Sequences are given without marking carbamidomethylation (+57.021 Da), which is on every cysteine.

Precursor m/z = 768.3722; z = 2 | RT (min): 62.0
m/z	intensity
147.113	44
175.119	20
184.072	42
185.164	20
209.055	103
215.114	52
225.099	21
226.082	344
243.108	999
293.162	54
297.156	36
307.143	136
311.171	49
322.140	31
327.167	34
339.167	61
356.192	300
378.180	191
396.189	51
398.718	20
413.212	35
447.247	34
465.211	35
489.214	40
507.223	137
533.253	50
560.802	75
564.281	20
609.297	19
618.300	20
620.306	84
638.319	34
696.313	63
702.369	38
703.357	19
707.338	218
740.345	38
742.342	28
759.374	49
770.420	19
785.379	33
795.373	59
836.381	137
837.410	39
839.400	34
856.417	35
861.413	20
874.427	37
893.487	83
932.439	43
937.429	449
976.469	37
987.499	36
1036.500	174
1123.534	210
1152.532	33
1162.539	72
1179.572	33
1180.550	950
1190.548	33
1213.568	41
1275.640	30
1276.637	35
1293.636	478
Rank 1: NQIGSVTESLQ[Deamidated]ACK
Confidence: 50%
Close rivals: NQIGSVTESIQ[Deamidated]ACK (50%)
Neutral mass: 1534.730 Da
Peak assignments for the leading candidate:
147.113 → y1
215.114 → a2
225.099 → b2-H2O
226.082 → b2-NH3
243.108 → b2
307.143 → y2
339.167 → b3-NH3
356.192 → b3
378.180 → y3
396.189 → b4-NH3
413.212 → b4
489.214 → y4-H2O
507.223 → y4
620.306 → y5
638.319 → y12-H2O^2
707.338 → y6
836.381 → y7
937.429 → y8
1036.500 → y9
1123.534 → y10
1162.539 → y11-H2O
1180.550 → y11
1293.636 → y12

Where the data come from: The specimen is from Homo sapiens. Recorded for this sample: strain: NB4; material: cells; medium: RPMI-1640; method: label-free nanoLC-MS/MS, Q Exactive, Top10 HCD. Fragmentation by HCD.